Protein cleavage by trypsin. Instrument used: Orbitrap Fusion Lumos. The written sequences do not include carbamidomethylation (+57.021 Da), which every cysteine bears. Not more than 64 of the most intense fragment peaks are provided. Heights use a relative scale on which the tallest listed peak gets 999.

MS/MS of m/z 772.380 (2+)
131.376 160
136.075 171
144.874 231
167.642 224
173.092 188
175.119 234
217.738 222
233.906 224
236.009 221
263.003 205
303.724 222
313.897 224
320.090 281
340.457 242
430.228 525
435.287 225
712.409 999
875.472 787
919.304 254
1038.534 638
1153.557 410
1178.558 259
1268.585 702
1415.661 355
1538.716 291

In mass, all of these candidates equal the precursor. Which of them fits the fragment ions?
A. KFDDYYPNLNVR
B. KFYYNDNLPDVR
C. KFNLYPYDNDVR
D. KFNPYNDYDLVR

The answer is A. In terms of matched b and y ions, the counts are 7 for A, 3 for B, 3 for C and 3 for D.

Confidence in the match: confident
Annotation:
* 712.41 = y(6)
* 875.47 = y(7)
* 1268.59 = y(10)
* 1038.53 = y(8)
* 1153.56 = y(9)
* 1415.66 = y(11)
* 175.12 = y(1)
* 136.08 = imm. Y